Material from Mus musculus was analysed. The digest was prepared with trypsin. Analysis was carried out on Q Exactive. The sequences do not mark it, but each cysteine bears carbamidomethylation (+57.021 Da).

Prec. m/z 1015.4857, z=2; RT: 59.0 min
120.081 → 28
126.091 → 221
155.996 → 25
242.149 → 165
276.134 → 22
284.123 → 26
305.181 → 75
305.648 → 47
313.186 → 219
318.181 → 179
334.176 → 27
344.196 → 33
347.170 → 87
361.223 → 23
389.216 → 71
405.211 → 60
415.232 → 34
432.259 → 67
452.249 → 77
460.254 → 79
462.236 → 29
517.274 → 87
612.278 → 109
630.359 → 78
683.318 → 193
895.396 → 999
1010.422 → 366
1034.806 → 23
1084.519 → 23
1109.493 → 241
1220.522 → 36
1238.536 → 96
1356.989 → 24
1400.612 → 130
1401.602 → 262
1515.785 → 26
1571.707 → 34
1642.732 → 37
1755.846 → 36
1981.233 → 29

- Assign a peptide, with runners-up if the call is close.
  FGIAAK[Acetyl]YQVDPDACFSAK, very high

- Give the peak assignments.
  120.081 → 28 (F immonium)
126.091 → 221 (K(ac)-NH3 immonium)
155.996 → 25 (n/a)
242.149 → 165 (int AK[Acetyl])
276.134 → 22 (n/a)
284.123 → 26 (int PDA)
305.181 → 75 (y3)
305.648 → 47 (n/a)
313.186 → 219 (int AAK[Acetyl])
318.181 → 179 (b3)
334.176 → 27 (int K[Acetyl]Y)
344.196 → 33 (n/a)
347.170 → 87 (n/a)
361.223 → 23 (a4)
389.216 → 71 (b4)
405.211 → 60 (int AK[Acetyl]Y)
415.232 → 34 (n/a)
432.259 → 67 (a5)
452.249 → 77 (y4)
460.254 → 79 (b5)
462.236 → 29 (int K[Acetyl]YQ)
517.274 → 87 (n/a)
612.278 → 109 (y5)
630.359 → 78 (b6)
683.318 → 193 (y6)
895.396 → 999 (y8)
1010.422 → 366 (y9)
1034.806 → 23 (n/a)
1084.519 → 23 (n/a)
1109.493 → 241 (y10)
1220.522 → 36 (y11-NH3)
1238.536 → 96 (n/a)
1356.989 → 24 (n/a)
1400.612 → 130 (y12)
1401.602 → 262 (n/a)
1515.785 → 26 (n/a)
1571.707 → 34 (n/a)
1642.732 → 37 (n/a)
1755.846 → 36 (n/a)
1981.233 → 29 (n/a)

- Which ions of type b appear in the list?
  b3, b4, b5 and b6.

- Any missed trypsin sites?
  Count: 0.